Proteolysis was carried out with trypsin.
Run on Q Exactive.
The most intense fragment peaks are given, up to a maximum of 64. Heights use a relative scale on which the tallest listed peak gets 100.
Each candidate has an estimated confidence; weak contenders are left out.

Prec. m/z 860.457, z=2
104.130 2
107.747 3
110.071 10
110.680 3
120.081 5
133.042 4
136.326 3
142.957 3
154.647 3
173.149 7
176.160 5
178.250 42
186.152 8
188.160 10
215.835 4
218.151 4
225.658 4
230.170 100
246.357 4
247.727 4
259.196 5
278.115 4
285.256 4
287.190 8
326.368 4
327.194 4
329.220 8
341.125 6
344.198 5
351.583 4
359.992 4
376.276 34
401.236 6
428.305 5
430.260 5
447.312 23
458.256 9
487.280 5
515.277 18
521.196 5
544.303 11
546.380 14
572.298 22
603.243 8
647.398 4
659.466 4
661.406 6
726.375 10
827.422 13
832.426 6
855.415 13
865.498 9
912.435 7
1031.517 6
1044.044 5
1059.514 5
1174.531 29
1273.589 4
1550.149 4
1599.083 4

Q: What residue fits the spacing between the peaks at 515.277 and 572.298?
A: That is a gap of 57.021, so it matches glycine (G) (residue mass 57.021).

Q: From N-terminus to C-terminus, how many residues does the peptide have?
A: 15 residues long.

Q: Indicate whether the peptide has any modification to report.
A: Yes. On the peptide: a TMT 6/10/11-plex tag on the N-terminus and a TMT 6/10/11-plex tag on K15.

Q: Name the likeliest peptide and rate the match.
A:
* [+229.1629]-GGGGGGPGEGFDVAK[+229.1629] (99%)

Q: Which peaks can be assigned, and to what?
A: 376.276 [y1] | 447.312 [y2] | 546.380 [y3] | 661.406 [y4] | 865.498 [y6] | 287.190 [b1] | 401.236 [b3] | 458.256 [b4] | 515.277 [b5] | 572.298 [b6] | 726.375 [b8] | 855.415 [b9] | 912.435 [b10] | 1174.531 [b12] | 1273.589 [b13] | 259.196 [a1] | 430.260 [a4] | 487.280 [a5] | 544.303 [a6] | 827.422 [a9] | 603.243 [PGEGFD internal] | 120.081 [imm. F] | 230.170 [intact tag]

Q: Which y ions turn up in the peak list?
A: y1, y2, y3, y4 and y6.

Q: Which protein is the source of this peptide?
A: Developmentally-regulated GTP-binding protein 1 (DRG1, Q9Y295), residues 47 to 61.

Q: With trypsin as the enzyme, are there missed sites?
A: Missed cleavages: none.